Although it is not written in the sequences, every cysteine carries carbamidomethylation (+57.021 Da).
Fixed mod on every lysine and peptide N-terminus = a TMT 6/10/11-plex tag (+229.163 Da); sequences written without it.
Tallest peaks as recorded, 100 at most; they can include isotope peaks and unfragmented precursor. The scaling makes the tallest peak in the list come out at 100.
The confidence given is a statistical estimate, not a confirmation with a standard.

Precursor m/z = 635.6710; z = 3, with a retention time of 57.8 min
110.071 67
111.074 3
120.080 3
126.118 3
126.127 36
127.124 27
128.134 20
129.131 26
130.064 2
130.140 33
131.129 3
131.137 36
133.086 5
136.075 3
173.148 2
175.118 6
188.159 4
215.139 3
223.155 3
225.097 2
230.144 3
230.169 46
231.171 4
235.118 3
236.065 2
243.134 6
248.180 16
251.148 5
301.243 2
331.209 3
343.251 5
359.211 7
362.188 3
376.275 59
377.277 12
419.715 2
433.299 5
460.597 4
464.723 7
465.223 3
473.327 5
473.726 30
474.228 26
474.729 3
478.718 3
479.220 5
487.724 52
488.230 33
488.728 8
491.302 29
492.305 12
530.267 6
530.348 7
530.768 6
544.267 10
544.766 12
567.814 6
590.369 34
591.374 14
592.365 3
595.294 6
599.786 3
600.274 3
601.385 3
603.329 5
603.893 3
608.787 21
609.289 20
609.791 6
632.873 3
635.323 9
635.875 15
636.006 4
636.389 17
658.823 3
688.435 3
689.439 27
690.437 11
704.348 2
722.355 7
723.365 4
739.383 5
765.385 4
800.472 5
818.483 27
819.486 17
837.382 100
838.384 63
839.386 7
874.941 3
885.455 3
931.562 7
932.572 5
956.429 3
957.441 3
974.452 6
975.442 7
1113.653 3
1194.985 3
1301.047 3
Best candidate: EEFSDHLEVVDK
Conf.: near certain
Alternative assignments: n/a
Formula: C79[13C]8H135N17[15N]2O28
Error: -1.1 ppm
Bonds covered: 9 of 11
Neutral mass: 1903.991 Da
Residues the ladder does not order: E2-S4
Ions assigned: 837.382 (b5+), 110.071 (H immonium), 838.384 (b5+ M+1), 376.275 (y1+), 487.724 (b6++), 230.169 (whole tag), 126.127 (tag reporter), 131.137 (tag reporter), 590.369 (y3+), 130.140 (tag reporter), 488.230 (b6++ M+1), 491.302 (y2+), 127.124 (tag reporter), 689.439 (y4+), 818.483 (y5+), 129.131 (tag reporter), 608.787 (b8++), 609.289 (b8++ M+1), 128.134 (tag reporter), 819.486 (y5+ M+1), 591.374 (y3+ M+1), 492.305 (y2+ M+1), 544.766 (b7++ M+1), 377.277 (y1+ M+1), 690.437 (y4+ M+1), 544.267 (b7++), 488.728 (b6++ M+2), 931.562 (y6+), 359.211 (b1+), 722.355 (b4+), 839.386 (b5+ M+2), 243.134 (internal-LE), 609.791 (b8++ M+2), 932.572 (y6+ M+1), 251.148 (internal-HL), 800.472 (y5-H2O+), 723.365 (b4+ M+1), 765.385 (y11-NH3++), 231.171 (whole tag M+1), 478.718 (b6-H2O++), 111.074 (H immonium M+1), 120.080 (F immonium), 957.441 (b6-H2O+ M+1), 956.429 (b6-H2O+), 599.786 (b8-H2O++), 223.155 (internal-HL-CO), 126.118 (tag reporter), 215.139 (internal-LE-CO), 704.348 (b4-H2O+)

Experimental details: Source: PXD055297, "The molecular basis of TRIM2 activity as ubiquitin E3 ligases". Organisms in this study: Homo sapiens and Mus musculus. Conditions of this sample: method: TMT isobaric labelling, high pH reversed-phase fractionation, nanoLC-MS/MS DDA; fraction: fraction 7. Enzyme: trypsin. Method used for fragmentation: HCD.